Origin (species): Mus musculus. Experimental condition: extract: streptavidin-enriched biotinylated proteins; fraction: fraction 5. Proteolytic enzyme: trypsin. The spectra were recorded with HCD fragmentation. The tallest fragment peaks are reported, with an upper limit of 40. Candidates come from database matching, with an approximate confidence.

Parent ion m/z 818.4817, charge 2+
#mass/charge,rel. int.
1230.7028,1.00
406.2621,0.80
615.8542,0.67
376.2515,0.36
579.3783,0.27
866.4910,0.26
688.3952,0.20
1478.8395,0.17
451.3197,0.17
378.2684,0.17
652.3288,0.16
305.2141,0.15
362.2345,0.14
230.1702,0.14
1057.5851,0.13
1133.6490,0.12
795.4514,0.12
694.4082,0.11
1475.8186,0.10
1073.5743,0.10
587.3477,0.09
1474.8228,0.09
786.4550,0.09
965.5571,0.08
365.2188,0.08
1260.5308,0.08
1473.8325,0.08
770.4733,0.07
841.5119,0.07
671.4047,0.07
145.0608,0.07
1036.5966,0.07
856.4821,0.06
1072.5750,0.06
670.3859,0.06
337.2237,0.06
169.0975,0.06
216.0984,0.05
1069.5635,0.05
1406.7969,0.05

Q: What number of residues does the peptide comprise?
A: Residues: 10.

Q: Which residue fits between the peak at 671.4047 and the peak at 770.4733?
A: The step is 99.0686; valine (V) has residue mass 99.0684 and matches it.

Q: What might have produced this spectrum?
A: [+304.2071]-TPPAVATDQK[+304.2071]
Probability correct: 99%

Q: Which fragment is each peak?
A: y1 (451.3197) | y2 (579.3783) | y3 (694.4082) | y4 (795.4514) | y5 (866.4910) | y6 (965.5571) | y7 (1036.5966) | y8 (1133.6490) | y9 (1230.7028) | y9(2+) (615.8542) | b1 (406.2621) | b4 (671.4047) | b5 (770.4733) | b6 (841.5119) | b8 (1057.5851) | a1 (378.2684) | int PA (169.0975) | int PPAV (365.2188) | whole tag (305.2141)

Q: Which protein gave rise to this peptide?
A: Protein piccolo (Pclo, Q9QYX7), residues 1120 to 1129.